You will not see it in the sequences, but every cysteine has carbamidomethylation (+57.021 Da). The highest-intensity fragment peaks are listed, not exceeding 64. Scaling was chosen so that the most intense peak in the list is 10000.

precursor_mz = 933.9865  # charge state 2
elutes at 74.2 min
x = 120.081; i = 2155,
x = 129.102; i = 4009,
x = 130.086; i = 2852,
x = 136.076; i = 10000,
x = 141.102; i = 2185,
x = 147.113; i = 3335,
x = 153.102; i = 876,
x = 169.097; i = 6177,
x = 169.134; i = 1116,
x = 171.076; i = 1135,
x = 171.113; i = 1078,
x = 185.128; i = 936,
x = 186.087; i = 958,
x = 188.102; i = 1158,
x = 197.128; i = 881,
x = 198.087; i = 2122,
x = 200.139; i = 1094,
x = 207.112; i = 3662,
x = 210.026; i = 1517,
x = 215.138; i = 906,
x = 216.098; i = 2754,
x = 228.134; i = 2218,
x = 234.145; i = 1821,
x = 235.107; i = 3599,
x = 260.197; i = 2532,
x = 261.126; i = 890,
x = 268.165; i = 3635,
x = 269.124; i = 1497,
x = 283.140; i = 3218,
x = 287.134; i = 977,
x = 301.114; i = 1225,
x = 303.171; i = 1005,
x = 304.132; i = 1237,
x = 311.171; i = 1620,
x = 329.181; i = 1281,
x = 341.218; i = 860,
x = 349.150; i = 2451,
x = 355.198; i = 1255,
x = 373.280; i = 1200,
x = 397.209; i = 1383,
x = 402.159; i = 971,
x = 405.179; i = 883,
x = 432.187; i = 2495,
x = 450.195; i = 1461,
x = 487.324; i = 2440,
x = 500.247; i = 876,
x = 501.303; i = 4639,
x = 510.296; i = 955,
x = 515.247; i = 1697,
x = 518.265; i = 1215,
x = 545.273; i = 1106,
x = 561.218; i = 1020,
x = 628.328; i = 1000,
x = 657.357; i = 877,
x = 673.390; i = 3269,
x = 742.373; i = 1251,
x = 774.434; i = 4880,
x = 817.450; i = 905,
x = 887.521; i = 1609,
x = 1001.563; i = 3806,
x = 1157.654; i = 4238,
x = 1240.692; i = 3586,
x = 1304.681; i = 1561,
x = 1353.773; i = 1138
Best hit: YANTLM[Oxidation]GVNITGENLLK (confident)
Chemical formula: C81H135N21O27S; Theoretical neutral mass: 1865.9557 Da; Mass error: +1.5 ppm; Intensity explained: 66%; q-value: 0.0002; Protein: Phosphatase/nucleotidase (TDE_0870, Q73PC9); Protein's organism: Treponema denticola; Neutral mass: 1865.958 Da
Fragment ions:
x = 120.081; i = 2155; label = ?,
x = 129.102; i = 4009; label = y(1)-H2O,
x = 130.086; i = 2852; label = y(1)-NH3,
x = 136.076; i = 10000; label = imm Y,
x = 141.102; i = 2185; label = ?,
x = 147.113; i = 3335; label = y(1),
x = 153.102; i = 876; label = ?,
x = 169.097; i = 6177; label = ?,
x = 169.134; i = 1116; label = ?,
x = 171.076; i = 1135; label = ?,
x = 171.113; i = 1078; label = ?,
x = 185.128; i = 936; label = ?,
x = 186.087; i = 958; label = int. AN,
x = 188.102; i = 1158; label = int. NT-CO,
x = 197.128; i = 881; label = int. TL-H2O,
x = 198.087; i = 2122; label = int. NT-H2O,
x = 200.139; i = 1094; label = int. NI-CO,
x = 207.112; i = 3662; label = a(2),
x = 210.026; i = 1517; label = ?,
x = 215.138; i = 906; label = int. TL,
x = 216.098; i = 2754; label = int. NT,
x = 228.134; i = 2218; label = int. NI,
x = 234.145; i = 1821; label = ?,
x = 235.107; i = 3599; label = b(2),
x = 260.197; i = 2532; label = y(2),
x = 261.126; i = 890; label = int. LM[Oxidation],
x = 268.165; i = 3635; label = ?,
x = 269.124; i = 1497; label = int. ANT-H2O,
x = 283.140; i = 3218; label = ?,
x = 287.134; i = 977; label = int. ANT,
x = 301.114; i = 1225; label = int. GEN,
x = 303.171; i = 1005; label = ?,
x = 304.132; i = 1237; label = int. M[Oxidation]GV,
x = 311.171; i = 1620; label = int. NTL-H2O,
x = 329.181; i = 1281; label = int. NTL,
x = 341.218; i = 860; label = int. NLL,
x = 349.150; i = 2451; label = b(3),
x = 355.198; i = 1255; label = ?,
x = 373.280; i = 1200; label = y(3),
x = 397.209; i = 1383; label = ?,
x = 402.159; i = 971; label = int. TGEN,
x = 405.179; i = 883; label = ?,
x = 432.187; i = 2495; label = b(4)-H2O,
x = 450.195; i = 1461; label = b(4),
x = 487.324; i = 2440; label = y(4),
x = 500.247; i = 876; label = ?,
x = 501.303; i = 4639; label = ?,
x = 510.296; i = 955; label = ?,
x = 515.247; i = 1697; label = ?,
x = 518.265; i = 1215; label = ?,
x = 545.273; i = 1106; label = b(5)-H2O,
x = 561.218; i = 1020; label = ?,
x = 628.328; i = 1000; label = ?,
x = 657.357; i = 877; label = ?,
x = 673.390; i = 3269; label = y(6),
x = 742.373; i = 1251; label = ?,
x = 774.434; i = 4880; label = y(7),
x = 817.450; i = 905; label = ?,
x = 887.521; i = 1609; label = y(8),
x = 1001.563; i = 3806; label = y(9),
x = 1157.654; i = 4238; label = y(11),
x = 1240.692; i = 3586; label = y(12)-CH4SO,
x = 1304.681; i = 1561; label = y(12),
x = 1353.773; i = 1138; label = y(13)-CH4SO

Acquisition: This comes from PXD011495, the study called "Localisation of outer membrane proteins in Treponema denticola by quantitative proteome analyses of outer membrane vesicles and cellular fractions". The origin of the sample is Treponema denticola ATCC 35405. Experimental condition: strain: ATCC 35405. The proteins had been digested by trypsin. Instrument = Q Exactive.